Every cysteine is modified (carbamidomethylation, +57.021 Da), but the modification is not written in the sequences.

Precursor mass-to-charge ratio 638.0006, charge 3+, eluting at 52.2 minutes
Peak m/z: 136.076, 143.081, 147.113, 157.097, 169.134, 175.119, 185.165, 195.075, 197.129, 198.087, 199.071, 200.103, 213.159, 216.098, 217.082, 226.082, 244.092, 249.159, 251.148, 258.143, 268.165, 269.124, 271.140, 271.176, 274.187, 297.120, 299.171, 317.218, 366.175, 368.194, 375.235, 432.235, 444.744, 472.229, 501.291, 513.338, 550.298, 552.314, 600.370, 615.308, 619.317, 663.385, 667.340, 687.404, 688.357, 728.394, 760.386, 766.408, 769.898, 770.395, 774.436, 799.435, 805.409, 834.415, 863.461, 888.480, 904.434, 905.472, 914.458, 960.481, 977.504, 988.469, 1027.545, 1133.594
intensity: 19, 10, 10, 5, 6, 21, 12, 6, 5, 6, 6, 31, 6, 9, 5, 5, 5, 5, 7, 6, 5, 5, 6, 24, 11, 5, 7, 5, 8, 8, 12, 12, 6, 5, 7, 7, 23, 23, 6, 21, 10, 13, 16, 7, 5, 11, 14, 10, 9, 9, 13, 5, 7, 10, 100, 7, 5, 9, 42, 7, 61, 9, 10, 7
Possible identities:
  LHDIAIQSEMSSSPVAVK [90%]
Modified residues: none
Error: +1.5 ppm
Measured neutral mass: 1910.980 Da
Fragment matches: 550.30 [b5] | 774.44 [y8] | 663.39 [b6] | 147.11 [y1] | 905.47 [y9] | 366.18 [b3] | 687.40 [y7] | 251.15 [b2] | 513.34 [y5] | 600.37 [y6] | 317.22 [y3]

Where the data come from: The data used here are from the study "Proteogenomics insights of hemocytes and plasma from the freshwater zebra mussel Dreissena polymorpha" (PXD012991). The sample is from Dreissena polymorpha. enzyme=trypsin. The mass spectrometer was Q Exactive.